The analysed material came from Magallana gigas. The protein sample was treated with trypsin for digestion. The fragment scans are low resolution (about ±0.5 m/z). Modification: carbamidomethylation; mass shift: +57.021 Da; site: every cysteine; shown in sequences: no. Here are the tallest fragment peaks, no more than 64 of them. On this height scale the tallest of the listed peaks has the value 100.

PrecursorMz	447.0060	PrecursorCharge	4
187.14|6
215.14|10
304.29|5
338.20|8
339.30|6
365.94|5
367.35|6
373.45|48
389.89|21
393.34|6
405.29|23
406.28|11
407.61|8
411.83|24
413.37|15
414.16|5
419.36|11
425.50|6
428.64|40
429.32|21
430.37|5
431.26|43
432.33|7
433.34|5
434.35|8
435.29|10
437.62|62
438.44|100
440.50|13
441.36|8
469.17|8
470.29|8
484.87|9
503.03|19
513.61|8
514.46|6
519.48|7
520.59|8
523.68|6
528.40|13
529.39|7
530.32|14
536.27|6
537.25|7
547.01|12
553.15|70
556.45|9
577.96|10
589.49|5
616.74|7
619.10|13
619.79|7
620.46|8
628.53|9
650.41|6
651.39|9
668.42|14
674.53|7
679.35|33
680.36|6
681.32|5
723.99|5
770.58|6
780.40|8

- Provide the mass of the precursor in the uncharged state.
  1783.995 Da. Working: subtract the proton mass 1.00728 from the m/z, then multiply by 4.

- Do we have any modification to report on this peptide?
  Nope.

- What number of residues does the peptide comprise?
  It has 16 residues.

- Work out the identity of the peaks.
  431.26 is y4, 530.32 is y5 +V, 434.35 is y8 2+ +HVT, 503.03 is y9 2+ +H, 373.45 is y10 3+ +L, 411.83 is y11 3+ +D, 674.53 is y12 2+ +D, 723.99 is y13 2+ +V, 780.40 is y14 2+ +L, 438.44 is b4, 668.42 is b6 +DD, 528.40 is b9 2+ +LHH, 577.96 is b10 2+ +V, 628.53 is b11 2+ +T, 419.36 is b11 3+, 770.58 is b14 2+ +VNA, 536.27 is b5-NH3, 650.41 is b6-H2O, 651.39 is b6-NH3, 553.15 is y15 3+ or b5, 432.33 is y4 iso1

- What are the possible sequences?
  KPLVDDLHHVTVNAVK, 0.99

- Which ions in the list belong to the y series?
  y4, y5, y8, y9, y10, y11, y12, y13 and y14.

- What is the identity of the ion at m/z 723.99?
  The peak at m/z 723.99 belongs to y13 2+, i.e. the last 13 residues (VDDLHHVTVNAVK), charge 2+.

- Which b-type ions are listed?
  b4, b6, b9, b10, b11 and b14.

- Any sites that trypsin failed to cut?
  It has none.